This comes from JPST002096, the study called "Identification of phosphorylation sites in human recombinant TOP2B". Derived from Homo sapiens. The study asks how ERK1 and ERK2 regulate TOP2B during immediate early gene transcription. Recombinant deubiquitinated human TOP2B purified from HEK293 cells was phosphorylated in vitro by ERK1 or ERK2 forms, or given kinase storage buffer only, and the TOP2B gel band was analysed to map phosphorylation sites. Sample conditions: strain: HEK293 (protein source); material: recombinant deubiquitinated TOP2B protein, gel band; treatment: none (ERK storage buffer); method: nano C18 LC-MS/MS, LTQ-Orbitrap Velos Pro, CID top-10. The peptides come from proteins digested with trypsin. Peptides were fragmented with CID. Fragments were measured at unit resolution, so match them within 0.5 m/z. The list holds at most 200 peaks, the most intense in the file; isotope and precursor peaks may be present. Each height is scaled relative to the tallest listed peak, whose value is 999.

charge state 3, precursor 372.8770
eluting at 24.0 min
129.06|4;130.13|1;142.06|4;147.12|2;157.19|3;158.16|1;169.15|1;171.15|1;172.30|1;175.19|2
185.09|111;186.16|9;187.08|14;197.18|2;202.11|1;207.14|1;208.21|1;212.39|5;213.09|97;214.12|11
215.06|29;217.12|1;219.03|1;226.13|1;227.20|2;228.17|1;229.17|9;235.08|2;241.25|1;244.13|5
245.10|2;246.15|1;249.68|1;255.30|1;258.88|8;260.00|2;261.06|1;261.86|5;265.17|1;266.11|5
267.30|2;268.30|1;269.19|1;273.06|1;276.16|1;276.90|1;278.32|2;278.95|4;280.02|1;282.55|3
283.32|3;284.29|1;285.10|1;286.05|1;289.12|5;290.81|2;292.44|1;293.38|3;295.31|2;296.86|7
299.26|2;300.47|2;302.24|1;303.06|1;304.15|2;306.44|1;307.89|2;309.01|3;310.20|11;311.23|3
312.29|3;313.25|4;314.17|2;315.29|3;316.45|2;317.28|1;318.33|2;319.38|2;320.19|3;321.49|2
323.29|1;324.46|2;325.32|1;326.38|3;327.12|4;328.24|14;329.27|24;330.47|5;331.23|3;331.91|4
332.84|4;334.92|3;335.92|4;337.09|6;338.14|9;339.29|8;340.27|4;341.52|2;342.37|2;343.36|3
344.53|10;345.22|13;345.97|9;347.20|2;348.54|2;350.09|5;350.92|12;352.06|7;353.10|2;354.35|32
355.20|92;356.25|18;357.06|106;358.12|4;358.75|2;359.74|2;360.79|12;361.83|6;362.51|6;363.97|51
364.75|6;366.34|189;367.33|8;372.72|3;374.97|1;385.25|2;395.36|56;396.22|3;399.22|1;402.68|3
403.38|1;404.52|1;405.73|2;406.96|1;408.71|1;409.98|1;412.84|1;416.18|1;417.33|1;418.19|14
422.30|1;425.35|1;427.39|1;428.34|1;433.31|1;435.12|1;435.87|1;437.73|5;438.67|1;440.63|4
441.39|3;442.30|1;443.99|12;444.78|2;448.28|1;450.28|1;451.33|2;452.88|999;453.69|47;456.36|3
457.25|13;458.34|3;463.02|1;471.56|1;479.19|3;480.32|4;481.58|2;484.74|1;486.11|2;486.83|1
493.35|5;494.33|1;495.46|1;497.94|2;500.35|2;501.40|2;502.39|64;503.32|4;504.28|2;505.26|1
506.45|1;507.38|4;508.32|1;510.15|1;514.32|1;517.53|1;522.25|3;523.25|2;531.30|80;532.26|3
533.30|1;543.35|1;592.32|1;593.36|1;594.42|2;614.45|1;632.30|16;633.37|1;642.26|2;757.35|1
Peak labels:
- y7 2+, 395.36
- y8 2+, 452.88
- y9 2+, 502.39
- b2, 213.09
- a2, 185.09
Proposed peptide: LVDGFKPGQR
Confidence: 0.99
PTMs: none
Theoretical neutral mass: 1115.6087 Da
Error: +0.4 ppm
Bonds covered: 3 of 9
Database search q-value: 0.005
From protein: DNA topoisomerase 2-beta (TOP2B, Q02880)
Measured neutral mass: 1115.609 Da
Order not shown by the fragments: G4-R10